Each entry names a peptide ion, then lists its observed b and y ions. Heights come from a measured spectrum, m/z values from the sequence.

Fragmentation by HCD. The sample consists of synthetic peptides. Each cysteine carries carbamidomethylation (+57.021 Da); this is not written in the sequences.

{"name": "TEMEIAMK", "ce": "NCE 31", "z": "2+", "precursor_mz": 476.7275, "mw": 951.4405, "peaks": [[147.113, 100, "y1"], [231.098, 57, "b2"], [278.153, 49, "y2"], [349.190, 26, "y3"], [361.682, 4, "y6^2"], [362.138, 6, "b3"], [462.274, 15, "y4"], [491.181, 1, "b4"], [591.317, 15, "y5"], [675.302, 1, "b6"], [722.358, 88, "y6"], [851.400, 10, "y7"]]}

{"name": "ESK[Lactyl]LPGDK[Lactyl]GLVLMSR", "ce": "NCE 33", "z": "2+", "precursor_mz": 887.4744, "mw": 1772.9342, "peaks": [[175.119, 17, "y1"], [217.082, 4, "b2"], [262.151, 3, "y2"], [393.191, 5, "y3"], [400.195, 9, "b7^2"], [417.198, 34, "b3"], [506.276, 6, "y4"], [605.344, 5, "y5"], [622.837, 20, "y11^2"], [679.379, 1, "y12^2"], [718.428, 2, "y6"], [775.449, 8, "y7"], [975.566, 21, "y8"], [1090.593, 5, "y9"], [1147.614, 10, "y10"], [1244.667, 100, "y11"], [1357.751, 7, "y12"]]}

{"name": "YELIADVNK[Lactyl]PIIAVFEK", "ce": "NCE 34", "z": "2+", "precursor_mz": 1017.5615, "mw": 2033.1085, "peaks": [[147.113, 35, "y1"], [293.113, 100, "b2"], [406.197, 45, "b3"], [423.224, 16, "y3"], [522.292, 14, "y4"], [593.329, 18, "y5"], [706.413, 15, "y6"], [916.550, 35, "y8"], [1444.805, 12, "y12"]]}

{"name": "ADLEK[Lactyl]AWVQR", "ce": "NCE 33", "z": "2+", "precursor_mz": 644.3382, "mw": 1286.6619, "peaks": [[175.119, 27, "y1"], [187.071, 14, "b2"], [300.155, 16, "b3"], [303.178, 23, "y2"], [315.161, 1, "b5^2"], [402.246, 35, "y3"], [429.198, 11, "b4"], [430.243, 5, "y6^2"], [494.764, 2, "y7^2"], [551.306, 2, "y8^2"], [588.325, 58, "y4"], [629.314, 5, "b5"], [659.362, 100, "y5"], [700.351, 3, "b6"], [859.478, 85, "y6"], [985.499, 1, "b8"], [988.521, 53, "y7"], [1101.605, 11, "y8"], [1216.632, 2, "y9"]]}

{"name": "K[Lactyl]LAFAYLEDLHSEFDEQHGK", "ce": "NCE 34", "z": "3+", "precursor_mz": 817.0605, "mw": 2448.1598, "peaks": [[147.113, 29, "y1"], [204.134, 26, "y2"], [314.207, 100, "b2"], [341.193, 19, "y3"], [385.245, 80, "b3"], [713.321, 64, "y6"], [923.916, 44, "y15^2"], [1032.969, 23, "y17^2"], [1076.464, 23, "y9"], [1213.523, 19, "y10"]]}

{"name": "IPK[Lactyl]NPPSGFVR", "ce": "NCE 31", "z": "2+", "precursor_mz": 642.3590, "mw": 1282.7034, "peaks": [[175.119, 50, "y1"], [211.144, 32, "b2"], [274.187, 86, "y2"], [360.208, 7, "b6^2"], [380.211, 16, "y7^2"], [411.260, 32, "b3"], [437.233, 5, "y8^2"], [478.277, 3, "y4"], [525.303, 33, "b4"], [537.291, 7, "y9^2"], [565.309, 1, "y5"], [585.817, 100, "y10^2"], [662.362, 12, "y6"], [759.415, 95, "y7"], [873.458, 52, "y8"], [1073.574, 17, "y9"], [1170.627, 8, "y10"]]}

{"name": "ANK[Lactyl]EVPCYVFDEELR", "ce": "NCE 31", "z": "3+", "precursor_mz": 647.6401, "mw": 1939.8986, "peaks": [[175.119, 49, "y1"], [186.087, 7, "b2"], [288.203, 22, "y2"], [356.187, 6, "b6^2"], [386.203, 24, "b3"], [404.695, 6, "y6^2"], [417.246, 6, "y3"], [454.230, 1, "y7^2"], [515.246, 25, "b4"], [546.288, 28, "y4"], [614.314, 45, "b5"], [661.315, 57, "y5"], [711.367, 2, "b6"], [808.384, 100, "y6"], [871.398, 6, "b7"], [907.452, 51, "y7"], [1070.515, 12, "y8"]]}

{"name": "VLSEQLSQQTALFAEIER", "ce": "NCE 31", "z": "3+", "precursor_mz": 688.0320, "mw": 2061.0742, "peaks": [[175.119, 60, "y1"], [213.160, 37, "b2"], [300.192, 8, "b3"], [304.162, 9, "y2"], [382.701, 6, "y6^2"], [417.246, 16, "y3"], [546.288, 38, "y4"], [557.293, 28, "b5"], [589.314, 7, "y10^2"], [617.325, 74, "y5"], [757.409, 13, "b7"], [764.394, 100, "y6"], [877.478, 55, "y7"], [885.468, 13, "b8"], [948.515, 46, "y8"], [1013.526, 7, "b9"], [1049.563, 18, "y9"], [1177.621, 6, "y10"], [1185.611, 5, "b11"], [1298.695, 2, "b12"]]}

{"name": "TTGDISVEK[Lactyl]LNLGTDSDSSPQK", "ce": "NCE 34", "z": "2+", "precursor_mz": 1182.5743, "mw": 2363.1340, "peaks": [[147.113, 12, "y1"], [203.103, 30, "b2"], [275.171, 8, "y2"], [372.224, 97, "y3"], [375.151, 65, "b4"], [459.256, 33, "y4"], [488.235, 21, "b5"], [546.288, 48, "y5"], [575.267, 10, "b6"], [661.315, 9, "y6"], [748.347, 30, "y7"], [863.374, 21, "y8"], [964.422, 18, "y9"], [1021.443, 100, "y10"], [1134.527, 42, "y11"], [1248.570, 75, "y12"], [1361.654, 35, "y13"], [1561.770, 15, "y14"], [1690.813, 23, "y15"]]}